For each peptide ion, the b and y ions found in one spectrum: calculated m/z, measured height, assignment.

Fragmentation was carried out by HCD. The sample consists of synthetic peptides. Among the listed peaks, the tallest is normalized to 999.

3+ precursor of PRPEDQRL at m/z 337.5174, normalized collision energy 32
127.584 40 b2^2
132.102 40 y1
240.632 20 b4^2
254.161 999 b2
288.203 110 y2
298.145 30 b5^2
351.214 20 b3
362.175 30 b6^2
379.196 70 y6^2
416.262 799 y3
440.225 20 b7^2
457.246 130 y7^2
480.257 60 b4
531.289 170 y4
595.283 60 b5
660.331 260 y5
757.384 90 y6

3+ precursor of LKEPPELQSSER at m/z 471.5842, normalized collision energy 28
175.119 120 y1
239.616 20 y4^2
242.186 110 b2
283.171 70 b5^2
303.646 50 y5^2
304.162 70 y2
347.692 110 b6^2
360.188 50 y6^2
371.229 80 b3
391.194 170 y3
404.234 100 b7^2
468.282 100 b4
473.235 120 y8^2
478.226 999 y4
521.762 180 y9^2
606.284 679 y5
650.331 40 y11^2
694.377 410 b6
719.368 190 y6
807.461 120 b7
848.411 40 y7
945.464 40 y8

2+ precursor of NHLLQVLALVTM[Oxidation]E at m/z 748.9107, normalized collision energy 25
252.109 90 b2
295.096 539 y2
365.193 100 b3
396.144 999 y3
445.266 140 b8^2
478.277 30 b4
495.212 230 y4
501.808 100 b9^2
601.866 60 b11^2
606.336 80 b5
608.296 120 y5
679.333 70 y6
705.404 180 b6
792.417 60 y7
818.488 170 b7
889.525 280 b8
1002.609 280 b9
1101.678 230 b10
1202.726 50 b11

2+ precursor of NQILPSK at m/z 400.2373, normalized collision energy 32
147.113 140 y1
234.145 190 y2
243.109 190 b2
331.198 999 y3
356.193 60 b3
444.282 390 y4
557.366 90 y5